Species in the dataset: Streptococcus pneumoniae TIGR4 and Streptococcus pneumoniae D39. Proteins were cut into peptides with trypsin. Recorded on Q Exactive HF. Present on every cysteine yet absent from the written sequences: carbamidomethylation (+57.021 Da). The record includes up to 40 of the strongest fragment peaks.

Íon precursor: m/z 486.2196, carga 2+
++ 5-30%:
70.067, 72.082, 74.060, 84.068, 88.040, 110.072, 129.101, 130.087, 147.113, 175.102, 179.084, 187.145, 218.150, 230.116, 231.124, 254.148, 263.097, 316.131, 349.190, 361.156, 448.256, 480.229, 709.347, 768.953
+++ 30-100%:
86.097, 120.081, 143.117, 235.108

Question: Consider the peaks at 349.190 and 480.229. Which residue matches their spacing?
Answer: The match is methionine (M): gap 131.039, residue mass 131.040.

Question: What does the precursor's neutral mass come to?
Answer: 970.425 Da. Working: subtract the proton mass 1.00728 from the m/z, then multiply by 2.

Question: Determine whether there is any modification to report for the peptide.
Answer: Nope.

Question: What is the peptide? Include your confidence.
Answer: DFTQMMAK
Posterior probability: 99%

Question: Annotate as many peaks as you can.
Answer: y1 (147.113), y2 (218.150), y3 (349.190), y4 (480.229), y1-H2O (129.101), y1-NH3 (130.087), a1 (88.040), a2 (235.108), TQM internal (361.156), imm T (74.060), imm F (120.081)

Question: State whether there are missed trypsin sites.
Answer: None were missed.